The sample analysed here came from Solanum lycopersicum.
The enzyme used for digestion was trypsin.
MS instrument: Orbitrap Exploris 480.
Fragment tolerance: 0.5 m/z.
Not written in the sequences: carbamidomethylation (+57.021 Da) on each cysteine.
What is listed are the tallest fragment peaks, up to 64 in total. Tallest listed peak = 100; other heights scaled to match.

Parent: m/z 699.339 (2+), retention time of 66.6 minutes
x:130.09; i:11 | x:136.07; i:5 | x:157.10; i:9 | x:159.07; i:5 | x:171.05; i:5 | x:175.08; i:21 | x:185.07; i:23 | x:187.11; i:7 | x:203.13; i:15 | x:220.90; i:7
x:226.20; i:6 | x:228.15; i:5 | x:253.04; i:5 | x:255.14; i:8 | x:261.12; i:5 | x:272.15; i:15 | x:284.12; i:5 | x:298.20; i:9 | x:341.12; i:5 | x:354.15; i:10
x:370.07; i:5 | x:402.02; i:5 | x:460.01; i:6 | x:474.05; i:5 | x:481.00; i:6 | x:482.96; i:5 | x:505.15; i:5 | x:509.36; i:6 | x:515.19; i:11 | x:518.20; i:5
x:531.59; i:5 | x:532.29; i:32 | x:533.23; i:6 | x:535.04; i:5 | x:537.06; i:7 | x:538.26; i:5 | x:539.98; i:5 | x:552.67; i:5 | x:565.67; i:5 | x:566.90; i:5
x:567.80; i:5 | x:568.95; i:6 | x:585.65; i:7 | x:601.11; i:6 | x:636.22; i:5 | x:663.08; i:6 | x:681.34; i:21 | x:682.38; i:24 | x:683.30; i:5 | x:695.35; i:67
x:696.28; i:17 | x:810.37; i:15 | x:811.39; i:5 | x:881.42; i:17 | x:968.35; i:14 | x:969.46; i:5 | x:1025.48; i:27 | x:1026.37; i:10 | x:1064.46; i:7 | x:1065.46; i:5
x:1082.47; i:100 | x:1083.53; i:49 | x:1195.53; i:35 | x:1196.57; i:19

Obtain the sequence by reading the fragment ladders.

The precursor has m/z 699.339 and charge 2+, which gives a neutral mass of 1396.663 Da.

y series, C-terminal end first, starting from the mass of water plus a proton (19.018):
y2 272.15: +253.13 = possibly P + R
y4 532.29: +260.14 = possibly E + M, or F + L/I, or L/I + M(+15.99), or P + Y
y5 695.35: +163.06 = Y
y6 810.37: +115.02 = D
y7 881.42: +71.05 = A
y8 968.35: +86.93 = S
y9 1025.48: +57.13 = G
y10 1082.47: +56.99 = G
y11 1195.53: +113.06 = L/I
The last y ion falls 202.14 short of MH+, which corresponds to possibly A + M, or D + S, or T + T

Together the steps give [202.14]LGGSADY[260.14][253.13], with each open stretch written as its mass. Leu and Ile weigh the same, so both are written L.

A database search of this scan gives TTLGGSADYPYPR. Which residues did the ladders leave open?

202.14: TT, 202.095 by calculation
260.14: PY, 260.116 by calculation
253.13: PR, 253.154 by calculation
Total: 1396.662 Da calculated, 1396.663 Da from the precursor.

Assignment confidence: 99%
Explained peaks:
- immonium Y, 136.07
- y1-H2O+, 157.10
- y1+ or a2+, 175.08
- b2-H2O+, 185.07
- b2+, 203.13
- y2-NH3+, 255.14
- y2+, 272.15
- b3-H2O+, 298.20
- y4-NH3+, 515.19
- y4+, 532.29
- y4+ isotope, 533.23
- y5+, 695.35
- y5+ isotope, 696.28
- y6+, 810.37
- y6+ isotope, 811.39
- y7+, 881.42
- y8+, 968.35
- y8+ isotope, 969.46
- y9+, 1025.48
- y9+ isotope, 1026.37
- y10-H2O+, 1064.46
- y10+, 1082.47
- y10+ isotope, 1083.53
- y11+, 1195.53
- y11+ isotope, 1196.57